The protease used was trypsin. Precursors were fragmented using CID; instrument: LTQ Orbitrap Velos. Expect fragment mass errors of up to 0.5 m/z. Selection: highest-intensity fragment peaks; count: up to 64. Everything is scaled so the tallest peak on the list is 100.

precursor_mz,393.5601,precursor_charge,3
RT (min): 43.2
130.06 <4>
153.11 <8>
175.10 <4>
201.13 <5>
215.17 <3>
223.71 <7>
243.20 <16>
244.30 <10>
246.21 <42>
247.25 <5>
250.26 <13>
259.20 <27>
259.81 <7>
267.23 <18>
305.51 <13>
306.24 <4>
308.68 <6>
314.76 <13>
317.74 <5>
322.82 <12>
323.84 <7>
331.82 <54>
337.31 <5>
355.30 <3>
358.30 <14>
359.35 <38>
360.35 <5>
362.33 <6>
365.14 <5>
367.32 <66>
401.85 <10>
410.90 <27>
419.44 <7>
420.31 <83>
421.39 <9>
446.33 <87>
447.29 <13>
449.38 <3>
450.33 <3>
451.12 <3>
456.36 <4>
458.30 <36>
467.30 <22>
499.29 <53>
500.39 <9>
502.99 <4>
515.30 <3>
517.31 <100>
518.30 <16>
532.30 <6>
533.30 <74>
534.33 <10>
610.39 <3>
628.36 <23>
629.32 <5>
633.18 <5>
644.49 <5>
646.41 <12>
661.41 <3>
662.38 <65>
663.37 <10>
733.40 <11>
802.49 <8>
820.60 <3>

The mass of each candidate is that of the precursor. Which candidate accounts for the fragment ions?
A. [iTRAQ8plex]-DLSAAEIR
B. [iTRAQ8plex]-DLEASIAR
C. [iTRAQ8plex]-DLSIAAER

Best fit: B
Ion types: b and y; matched: 6 for A, 14 for B and 8 for C.

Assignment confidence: very strong, 99%
Marked peaks:
175.10  y1
223.71  y4(2+)
246.21  y2
250.26  y5-H2O(2+)
259.20  y5(2+)
267.23  b2(2+)
314.76  y6-H2O(2+)
331.82  b3(2+)
358.30  b4-H2O(2+)
359.35  y3
360.35  y3 isotope
367.32  b4(2+)
401.85  b5-H2O(2+)
410.90  b5(2+)
420.31  b1
421.39  b1 isotope
446.33  y4
447.29  y4 isotope
458.30  b6-H2O(2+)
467.30  b6(2+)
502.99  b7(2+)
517.31  y5
518.30  y5 isotope
533.30  b2
534.33  b2 isotope
628.36  y6-H2O
629.32  y6-H2O isotope
644.49  b3-H2O
646.41  y6
662.38  b3
663.37  b3 isotope
733.40  b4
802.49  b5-H2O
820.60  b5